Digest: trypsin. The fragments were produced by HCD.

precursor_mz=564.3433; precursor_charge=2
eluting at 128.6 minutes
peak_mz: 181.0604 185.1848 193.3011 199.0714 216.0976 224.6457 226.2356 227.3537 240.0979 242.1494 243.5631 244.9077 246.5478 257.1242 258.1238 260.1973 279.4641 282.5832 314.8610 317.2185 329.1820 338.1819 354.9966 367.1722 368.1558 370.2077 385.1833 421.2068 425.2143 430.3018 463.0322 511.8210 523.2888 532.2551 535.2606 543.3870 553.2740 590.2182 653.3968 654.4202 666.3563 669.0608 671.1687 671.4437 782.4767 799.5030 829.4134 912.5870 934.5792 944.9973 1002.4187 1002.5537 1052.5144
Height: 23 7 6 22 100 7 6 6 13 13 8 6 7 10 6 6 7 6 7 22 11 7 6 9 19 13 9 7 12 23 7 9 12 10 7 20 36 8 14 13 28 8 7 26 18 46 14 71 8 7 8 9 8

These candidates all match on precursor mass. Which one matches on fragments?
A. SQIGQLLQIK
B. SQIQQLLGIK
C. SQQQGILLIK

Best fit: B
b and y ions with a match: 5 for A, 9 for B and 3 for C.

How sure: 0.99
Annotated peaks: 260.1973 -> y2 +IK; 317.2185 -> y3 +G; 430.3018 -> y4 +L; 543.3870 -> y5 +L; 671.4437 -> y6 +Q; 799.5030 -> y7 +Q; 912.5870 -> y8 +I; 216.0976 -> b2 +SQ; 329.1820 -> b3 +I; 654.4202 -> y6-NH3; 782.4767 -> y7-NH3; 199.0714 -> b2-NH3; 242.1494 -> internal QI; 370.2077 -> internal QIQ
Probably co-isolated: QQQFLSEYLQSYR, charge 3, m/z 563.95; its peaks: 257.1242 -> b2; 338.1819 -> y2; 385.1833 -> b3; 425.2143 -> y3; 532.2551 -> b4; 553.2740 -> y4; 666.3563 -> y5